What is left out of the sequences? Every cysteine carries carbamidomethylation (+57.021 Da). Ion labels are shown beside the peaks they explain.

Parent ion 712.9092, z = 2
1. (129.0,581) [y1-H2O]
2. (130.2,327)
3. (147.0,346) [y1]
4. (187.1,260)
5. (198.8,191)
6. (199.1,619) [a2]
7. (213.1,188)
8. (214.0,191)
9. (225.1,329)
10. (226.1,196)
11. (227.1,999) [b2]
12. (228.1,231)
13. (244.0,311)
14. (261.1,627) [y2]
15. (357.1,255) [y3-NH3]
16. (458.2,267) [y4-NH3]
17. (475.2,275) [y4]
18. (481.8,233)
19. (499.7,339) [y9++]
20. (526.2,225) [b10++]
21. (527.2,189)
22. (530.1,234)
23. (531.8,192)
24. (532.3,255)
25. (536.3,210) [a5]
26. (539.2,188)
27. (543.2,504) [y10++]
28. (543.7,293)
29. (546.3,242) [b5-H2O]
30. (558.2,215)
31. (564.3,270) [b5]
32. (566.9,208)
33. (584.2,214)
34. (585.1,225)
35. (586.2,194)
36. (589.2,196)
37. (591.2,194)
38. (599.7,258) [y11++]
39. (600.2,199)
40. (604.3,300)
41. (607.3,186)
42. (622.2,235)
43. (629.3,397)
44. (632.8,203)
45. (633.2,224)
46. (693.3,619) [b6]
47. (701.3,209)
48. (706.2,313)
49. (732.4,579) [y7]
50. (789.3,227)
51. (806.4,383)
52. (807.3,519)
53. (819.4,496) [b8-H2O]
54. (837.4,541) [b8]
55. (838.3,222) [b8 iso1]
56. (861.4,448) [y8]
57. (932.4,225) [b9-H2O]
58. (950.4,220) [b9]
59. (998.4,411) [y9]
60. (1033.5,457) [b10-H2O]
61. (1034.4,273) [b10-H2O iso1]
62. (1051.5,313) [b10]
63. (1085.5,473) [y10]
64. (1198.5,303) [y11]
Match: LLLSHEGSITLNK (high)
PTMs: none; Theoretical neutral mass: 1423.8035 Da; Bonds covered: 10 of 12; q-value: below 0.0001; Protein match: Thioredoxin (Tery_0945, Q117I6); Location: 87-99; Order not shown by the fragments: G7-S8

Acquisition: Organism: Trichodesmium erythraeum IMS101. Experimental condition: strain: IMS101. Proteolysis was carried out with trypsin. For these measurements the instrument was Orbitrap Fusion. Fragment tolerance: 0.5 m/z.